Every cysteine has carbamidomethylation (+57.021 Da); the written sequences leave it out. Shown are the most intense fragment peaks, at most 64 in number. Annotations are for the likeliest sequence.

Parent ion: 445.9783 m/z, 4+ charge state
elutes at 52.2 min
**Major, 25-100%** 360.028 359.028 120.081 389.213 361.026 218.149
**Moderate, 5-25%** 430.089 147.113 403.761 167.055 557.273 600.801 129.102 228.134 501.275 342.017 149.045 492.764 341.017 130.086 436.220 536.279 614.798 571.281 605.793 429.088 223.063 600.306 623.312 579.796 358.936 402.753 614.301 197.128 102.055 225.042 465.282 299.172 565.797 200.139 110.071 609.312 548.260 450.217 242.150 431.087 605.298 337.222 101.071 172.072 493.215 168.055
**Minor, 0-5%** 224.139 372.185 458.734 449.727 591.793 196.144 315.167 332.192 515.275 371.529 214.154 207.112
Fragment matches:
147.113  y1+
218.149  y2+
332.192  y3+
389.213  y4+
536.279  y5+
623.312  y6+
242.150  b2+
129.102  y1-H2O+
130.086  y1-NH3+
200.139  y2-H2O+
315.167  y3-NH3+
372.185  y4-NH3+
605.298  y6-H2O+
548.260  y10-H2O++
224.139  b2-H2O+
337.222  b3-H2O+
465.282  b4-H2O+
101.071  a1+
214.154  a2+
120.081  immonium F
Best candidate: QLLQANPILESFGNAK plus a calcium ion in place of two protons (+37.947 Da), site not determined
Estimated confidence: probable, 90%
Lower-ranked matches: none
Protein: Myosin-10 (MYH10, P35580)
Taxon: Homo sapiens
Precursor neutral mass: 1779.884 Da

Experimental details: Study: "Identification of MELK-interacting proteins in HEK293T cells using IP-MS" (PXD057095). Sample from Homo sapiens. Experimental condition: strain: HEK293T; material: cell lysate; extract: anti-FLAG immunoprecipitate, 3×FLAG peptide eluate; time: 48 h after transfection. Protein cleavage by trypsin. Mass spectrometer Q Exactive HF, fragmentation HCD.